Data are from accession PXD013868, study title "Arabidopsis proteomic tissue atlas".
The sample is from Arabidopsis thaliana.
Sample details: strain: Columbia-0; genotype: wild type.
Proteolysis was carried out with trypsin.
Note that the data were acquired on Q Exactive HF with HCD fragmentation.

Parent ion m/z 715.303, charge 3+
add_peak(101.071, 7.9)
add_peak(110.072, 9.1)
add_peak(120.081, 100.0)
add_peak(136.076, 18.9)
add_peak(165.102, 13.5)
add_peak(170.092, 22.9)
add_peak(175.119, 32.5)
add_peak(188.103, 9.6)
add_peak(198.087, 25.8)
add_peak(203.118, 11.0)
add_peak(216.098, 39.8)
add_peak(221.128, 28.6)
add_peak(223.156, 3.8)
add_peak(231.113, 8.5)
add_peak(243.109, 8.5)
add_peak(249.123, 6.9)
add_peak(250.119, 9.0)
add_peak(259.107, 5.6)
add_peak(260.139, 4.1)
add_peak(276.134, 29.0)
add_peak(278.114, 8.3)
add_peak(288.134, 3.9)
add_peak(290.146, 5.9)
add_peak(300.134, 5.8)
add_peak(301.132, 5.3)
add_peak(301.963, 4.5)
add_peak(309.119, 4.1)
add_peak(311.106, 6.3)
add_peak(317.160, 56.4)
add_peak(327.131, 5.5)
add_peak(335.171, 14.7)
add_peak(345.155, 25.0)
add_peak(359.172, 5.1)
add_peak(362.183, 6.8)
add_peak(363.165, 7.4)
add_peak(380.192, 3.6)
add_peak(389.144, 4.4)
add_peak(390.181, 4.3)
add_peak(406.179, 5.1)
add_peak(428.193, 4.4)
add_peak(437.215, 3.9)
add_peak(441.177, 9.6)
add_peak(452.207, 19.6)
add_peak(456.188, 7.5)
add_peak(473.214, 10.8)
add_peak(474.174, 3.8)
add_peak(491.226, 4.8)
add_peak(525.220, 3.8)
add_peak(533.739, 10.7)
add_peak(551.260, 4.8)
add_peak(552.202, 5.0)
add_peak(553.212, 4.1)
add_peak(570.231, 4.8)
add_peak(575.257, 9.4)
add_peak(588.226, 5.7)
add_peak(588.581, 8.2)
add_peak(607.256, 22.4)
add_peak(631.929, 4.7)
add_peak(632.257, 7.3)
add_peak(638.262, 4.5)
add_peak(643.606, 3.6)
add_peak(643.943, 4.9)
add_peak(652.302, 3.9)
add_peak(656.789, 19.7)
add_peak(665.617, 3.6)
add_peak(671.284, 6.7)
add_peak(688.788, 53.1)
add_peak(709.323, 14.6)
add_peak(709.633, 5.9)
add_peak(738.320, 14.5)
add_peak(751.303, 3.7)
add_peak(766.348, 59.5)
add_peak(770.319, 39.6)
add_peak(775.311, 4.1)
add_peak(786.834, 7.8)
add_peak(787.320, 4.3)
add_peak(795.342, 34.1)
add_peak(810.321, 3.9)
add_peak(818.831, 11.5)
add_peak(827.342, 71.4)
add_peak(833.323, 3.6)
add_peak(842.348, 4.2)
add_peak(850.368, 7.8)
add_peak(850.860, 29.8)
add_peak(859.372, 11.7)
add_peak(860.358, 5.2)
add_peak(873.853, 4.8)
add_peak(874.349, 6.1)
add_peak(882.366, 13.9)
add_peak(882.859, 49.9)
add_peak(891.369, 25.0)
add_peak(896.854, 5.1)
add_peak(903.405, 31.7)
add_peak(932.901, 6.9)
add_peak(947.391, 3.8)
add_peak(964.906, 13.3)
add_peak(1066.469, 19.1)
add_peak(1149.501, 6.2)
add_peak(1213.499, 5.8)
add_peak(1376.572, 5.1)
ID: GGTFQNYYM[Oxidation]YHGGTNFDR
Match probability: 99%
Modified residues: oxidation on M9
Chemical formula: C95H126N26O30S
Calculated monoisotopic mass: 2142.8854 Da
Matched intensity: 76%
Bonds covered: 15 of 17
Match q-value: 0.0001
Residues whose order the peaks leave open: G1-T3
Interpreted peaks:
120.081 immonium F
827.342 y_13 2+
766.348 y_7
688.788 y_11 2+
882.859 y_14-NH3 2+
216.098 b_3
770.319 y_12 2+
795.342 y_13-CH4SO 2+
175.119 y_1
903.405 y_8
276.134 y_4 2+
221.128 int(TF-CO)
198.087 b_3-H2O
891.369 y_14 2+
345.155 b_4-H2O
607.256 y_10 2+
656.789 y_11-CH4SO 2+
452.207 y_8 2+
1066.469 y_9
136.076 immonium Y
335.171 a_4
709.323 y_6
738.320 y_12-CH4SO 2+
882.366 y_14-H2O 2+
964.906 y_15 2+
859.372 y_14-CH4SO 2+
818.831 y_13-NH3 2+
473.214 b_5-H2O
533.739 y_9 2+
441.177 int(NYY)
188.103 a_3
575.257 y_10-CH4SO 2+
110.072 immonium H
250.119 int(NY-CO)
231.113 int(TF-H2O)
243.109 int(QN)
278.114 int(NY)
101.071 immonium Q
363.165 b_4
932.901 y_15-CH4SO 2+
249.123 int(TF)
311.106 int(YM[Oxidation])
1149.501 y_10-CH4SO
709.633 p-NH3 3+
290.146 y_2
1213.499 y_10
327.131 int(YY)
301.132 int(YH)
1376.572 y_11
643.943 y_15 3+ 13C
551.260 y_4
491.226 b_5
652.302 y_5
437.215 y_3
525.220 y_9-NH3 2+
751.303 b_7-NH3
643.606 y_15 3+